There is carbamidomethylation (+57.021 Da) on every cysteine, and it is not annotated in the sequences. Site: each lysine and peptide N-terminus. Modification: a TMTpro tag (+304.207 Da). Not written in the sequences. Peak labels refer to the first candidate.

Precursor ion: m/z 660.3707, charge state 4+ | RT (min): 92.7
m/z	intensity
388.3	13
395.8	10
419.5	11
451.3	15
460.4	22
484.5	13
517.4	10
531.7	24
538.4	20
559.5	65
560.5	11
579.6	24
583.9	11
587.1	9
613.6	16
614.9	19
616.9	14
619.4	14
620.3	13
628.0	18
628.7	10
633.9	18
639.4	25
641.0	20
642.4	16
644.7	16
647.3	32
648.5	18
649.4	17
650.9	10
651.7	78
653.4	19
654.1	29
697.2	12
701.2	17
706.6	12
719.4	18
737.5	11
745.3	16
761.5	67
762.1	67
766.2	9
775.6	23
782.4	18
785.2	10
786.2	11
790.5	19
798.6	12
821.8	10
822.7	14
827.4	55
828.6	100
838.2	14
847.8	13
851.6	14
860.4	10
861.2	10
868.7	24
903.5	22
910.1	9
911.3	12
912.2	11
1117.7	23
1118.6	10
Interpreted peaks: y1 +K 451.3, y2 +S 538.4, y3 +D 653.4, y4 +E 782.4, y7 +PTH 1117.7, y7++ 559.5, y8++ +K 775.6, y9++ +W 868.7, b4 719.4, b5 +A 790.5, b6 +L 903.5, b8++ +WK 761.5, y7 iso1 1118.6
Candidate: TPSEALWKPTHEDSK
Certainty: 99%
Molecular formula: C100[13C]21H191N23[15N]6O35; Calculated mass: 2637.4584 Da; Error: -1.8 ppm; Intensity explained: 26%; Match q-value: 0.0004; Source protein: General transcription factor 3C polypeptide 4 (GTF3C4, Q9UKN8); Protein positions: 591-605; Species: Homo sapiens; Precursor neutral mass: 2637.454 Da

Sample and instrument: The sample under study is from Homo sapiens. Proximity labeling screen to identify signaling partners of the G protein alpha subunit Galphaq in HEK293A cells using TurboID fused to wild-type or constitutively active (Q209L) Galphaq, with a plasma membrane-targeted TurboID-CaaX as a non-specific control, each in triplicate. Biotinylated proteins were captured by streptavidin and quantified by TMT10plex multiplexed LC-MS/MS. The digesting enzyme was trypsin. Spectra from Orbitrap Fusion, fragmentation method CID. Fragments were measured at unit resolution, so match them within 0.5 m/z.